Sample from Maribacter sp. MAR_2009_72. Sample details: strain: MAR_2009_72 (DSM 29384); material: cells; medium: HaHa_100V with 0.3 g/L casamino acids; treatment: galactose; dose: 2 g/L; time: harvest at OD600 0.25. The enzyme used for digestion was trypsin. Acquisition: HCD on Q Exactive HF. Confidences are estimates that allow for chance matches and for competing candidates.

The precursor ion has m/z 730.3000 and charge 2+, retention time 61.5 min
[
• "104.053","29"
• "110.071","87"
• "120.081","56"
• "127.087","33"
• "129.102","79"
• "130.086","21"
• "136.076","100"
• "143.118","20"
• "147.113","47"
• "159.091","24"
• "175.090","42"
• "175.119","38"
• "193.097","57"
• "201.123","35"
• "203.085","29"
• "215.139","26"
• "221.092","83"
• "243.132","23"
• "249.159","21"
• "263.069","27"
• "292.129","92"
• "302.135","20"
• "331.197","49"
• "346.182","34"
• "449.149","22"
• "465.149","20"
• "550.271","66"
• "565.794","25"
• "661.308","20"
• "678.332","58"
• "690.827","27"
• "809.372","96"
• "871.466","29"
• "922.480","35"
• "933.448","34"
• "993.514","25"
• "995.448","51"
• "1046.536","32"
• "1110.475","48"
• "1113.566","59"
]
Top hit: AMM[Oxidation]DWMQGFGNR - near certain, 98%
PTMs: oxidation on M3; Molecular formula: C61H90N18O18S3; Calculated monoisotopic mass: 1458.5843 Da; Mass error: +0.8 ppm; Cleavages seen: 8 of 11; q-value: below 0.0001; Measured neutral mass: 1458.585 Da
Ion assignments:
m/z 104.053: imm M
m/z 120.081: imm F
m/z 159.091: imm W
m/z 175.090: a2
m/z 175.119: y1
m/z 203.085: b2
m/z 346.182: y3
m/z 449.149: int(M[Oxidation]DW)
m/z 465.149: b4
m/z 550.271: y5
m/z 661.308: y6-NH3
m/z 678.332: y6
m/z 809.372: y7
m/z 995.448: y8
m/z 1110.475: y9